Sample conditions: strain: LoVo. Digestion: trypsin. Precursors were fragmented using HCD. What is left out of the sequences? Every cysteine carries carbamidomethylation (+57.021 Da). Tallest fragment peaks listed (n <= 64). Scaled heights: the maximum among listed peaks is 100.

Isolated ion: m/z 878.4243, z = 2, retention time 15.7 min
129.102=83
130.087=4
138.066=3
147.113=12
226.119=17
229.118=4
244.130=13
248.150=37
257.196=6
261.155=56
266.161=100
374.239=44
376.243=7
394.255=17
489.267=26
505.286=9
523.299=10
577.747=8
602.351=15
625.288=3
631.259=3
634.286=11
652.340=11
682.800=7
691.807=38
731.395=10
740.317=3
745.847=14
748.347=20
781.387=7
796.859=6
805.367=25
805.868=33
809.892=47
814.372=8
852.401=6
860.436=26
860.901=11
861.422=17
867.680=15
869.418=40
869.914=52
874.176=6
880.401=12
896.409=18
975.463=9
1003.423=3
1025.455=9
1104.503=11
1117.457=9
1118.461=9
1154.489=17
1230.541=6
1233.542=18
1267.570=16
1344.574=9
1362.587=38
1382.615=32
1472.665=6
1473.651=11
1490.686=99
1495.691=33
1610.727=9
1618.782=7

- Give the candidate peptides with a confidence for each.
  HKKEEEDEELDLNK
Chance of being right: 99%

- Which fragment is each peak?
  129.102 [y1-H2O] | 130.087 [y1-NH3] | 147.113 [y1] | 229.118 [internal LD] | 244.130 [y2-NH3] | 248.150 [b2-H2O] | 257.196 [internal KK] | 261.155 [y2] | 266.161 [b2] | 374.239 [y3] | 376.243 [b3-H2O] | 394.255 [b3] | 489.267 [y4] | 505.286 [b4-H2O] | 523.299 [b4] | 577.747 [b9^2+] | 602.351 [y5] | 625.288 [b10-H2O^2+] | 634.286 [b10^2+] | 652.340 [b5] | 682.800 [b11-H2O^2+] | 691.807 [b11^2+] | 731.395 [y6] | 745.847 [y12^2+] | 748.347 [b12^2+] | 781.387 [b6] | 796.859 [b13-NH3^2+] | 805.367 [b13^2+] | 805.868 [b13^2+ M+1] | 809.892 [y13^2+] | 860.436 [y7] | 869.418 [prec-H2O^2+] | 869.914 [prec-NH3^2+] | 896.409 [b7] | 975.463 [y8] | 1025.455 [b8] | 1104.503 [y9] | 1154.489 [b9] | 1233.542 [y10] | 1267.570 [b10] | 1344.574 [y11-H2O] | 1362.587 [y11] | 1382.615 [b11] | 1472.665 [y12-H2O] | 1473.651 [y12-NH3] | 1490.686 [y12] | 1495.691 [b12] | 1618.782 [y13]

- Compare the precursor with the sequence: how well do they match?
  The m/z calculates to 878.4234, so the error is +1.0 ppm.

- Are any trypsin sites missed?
  missed=2; after K2 and K3.